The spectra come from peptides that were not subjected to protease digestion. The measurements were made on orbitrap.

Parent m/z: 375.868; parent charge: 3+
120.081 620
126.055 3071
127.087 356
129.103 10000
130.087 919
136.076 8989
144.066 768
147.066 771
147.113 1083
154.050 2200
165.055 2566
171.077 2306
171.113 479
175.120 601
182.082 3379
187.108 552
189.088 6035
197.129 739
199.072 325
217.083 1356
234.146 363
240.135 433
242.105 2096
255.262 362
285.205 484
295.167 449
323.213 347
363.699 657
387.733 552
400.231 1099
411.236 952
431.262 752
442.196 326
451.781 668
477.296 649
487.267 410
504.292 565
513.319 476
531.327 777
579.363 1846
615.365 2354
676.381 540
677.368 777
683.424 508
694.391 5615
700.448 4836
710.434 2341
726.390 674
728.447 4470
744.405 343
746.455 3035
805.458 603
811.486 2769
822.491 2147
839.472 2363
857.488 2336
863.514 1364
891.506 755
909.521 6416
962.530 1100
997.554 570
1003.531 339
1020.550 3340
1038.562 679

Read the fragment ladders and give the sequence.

The precursor ion at m/z 375.868 carries charge 3+, so its neutral mass is 1124.582 Da.

Reading the y ions from the C-terminus, with water plus a proton (19.018) as the start:
y1 182.082: +163.064 = Y
y2 295.167: +113.085 = L/I
y4 579.363: +284.196 = a gap that fits K + R (order open)
y5 694.391: +115.028 = D
y6 822.491: +128.100 = K
y7 909.521: +87.030 = S
y8 1038.562: +129.041 = E
Beyond the last y ion, up to the whole peptide (MH+): 87.03 = S

What the steps support is SESKD<gap 284.196>LY; they leave the rest open. Mass does not tell L from I, so L stands for either.

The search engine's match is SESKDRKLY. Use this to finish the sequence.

Gap 284.196 -> RK (284.196)
Calculated mass 1124.583 Da; observed 1124.582 Da.

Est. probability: 99%
Peak labels: 136.076 -> imm. Y | 182.082 -> y1 | 189.088 -> a2 | 199.072 -> b2-18 | 217.083 -> b2 | 295.167 -> y2 | 400.231 -> int. KDR | 487.267 -> int. SKDR | 513.319 -> int. DRKL | 579.363 -> y4 | 676.381 -> y5-18 | 677.368 -> y5-17 | 694.391 -> y5 | 805.458 -> y6-17 | 822.491 -> y6 | 891.506 -> y7-18 | 909.521 -> y7 | 1020.550 -> y8-18 | 1038.562 -> y8